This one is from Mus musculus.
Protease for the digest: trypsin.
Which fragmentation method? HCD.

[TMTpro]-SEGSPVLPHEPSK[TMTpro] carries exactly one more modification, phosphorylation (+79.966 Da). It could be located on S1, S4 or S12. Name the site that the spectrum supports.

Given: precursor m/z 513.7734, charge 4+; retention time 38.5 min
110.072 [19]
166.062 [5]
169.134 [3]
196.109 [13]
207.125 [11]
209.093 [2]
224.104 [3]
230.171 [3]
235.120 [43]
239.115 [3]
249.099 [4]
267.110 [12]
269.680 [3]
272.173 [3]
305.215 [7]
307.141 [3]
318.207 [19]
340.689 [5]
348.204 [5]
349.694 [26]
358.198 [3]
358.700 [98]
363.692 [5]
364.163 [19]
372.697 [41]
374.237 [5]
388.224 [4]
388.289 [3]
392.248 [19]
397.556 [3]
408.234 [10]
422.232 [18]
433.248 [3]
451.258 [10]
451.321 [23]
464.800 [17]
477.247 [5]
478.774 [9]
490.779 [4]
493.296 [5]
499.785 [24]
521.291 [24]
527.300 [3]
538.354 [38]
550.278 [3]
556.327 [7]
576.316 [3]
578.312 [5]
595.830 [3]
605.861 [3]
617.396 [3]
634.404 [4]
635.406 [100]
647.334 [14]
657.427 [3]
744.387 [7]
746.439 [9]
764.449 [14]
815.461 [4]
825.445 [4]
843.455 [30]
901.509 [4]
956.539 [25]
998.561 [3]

The ions b1+ at 392.248, b2+ at 521.291 and b3+ at 578.312 fit S4 and not S1. There is a fit between y6++ at 499.785, y2+ at 538.354 and y3+ at 635.406 and S4, and none between y6++ at 499.785, y2+ at 538.354 and y3+ at 635.406 and S12. The answer is S4, corresponding to [TMTpro]-SEGS[Phospho]PVLPHEPSK[TMTpro].

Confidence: 0.99
Peak labels: 110.07 [imm. H], 207.13 [internal PH-CO], 235.12 [internal PH], 239.12 [internal HE-CO], 249.10 [internal HE-H2O], 267.11 [internal HE], 269.68 [y2++], 305.22 [cleaved tag], 318.21 [y3++], 348.20 [internal LPH], 364.16 [internal PHE], 392.25 [b1+], 451.26 [y5++], 451.32 [y1+], 477.25 [internal LPHE], 490.78 [y6-H2O++], 493.30 [a2+], 499.79 [y6++], 521.29 [b2+], 538.35 [y2+], 556.33 [y7++], 578.31 [b3+], 595.83 [b9-H3PO4++], 605.86 [y8++], 617.40 [y3-H2O+], 635.41 [y3+], 647.33 [b4-H3PO4+], 744.39 [b5-H3PO4+], 746.44 [y4-H2O+], 764.45 [y4+], 843.46 [b6-H3PO4+], 901.51 [y5+], 956.54 [b7-H3PO4+], 998.56 [y6+]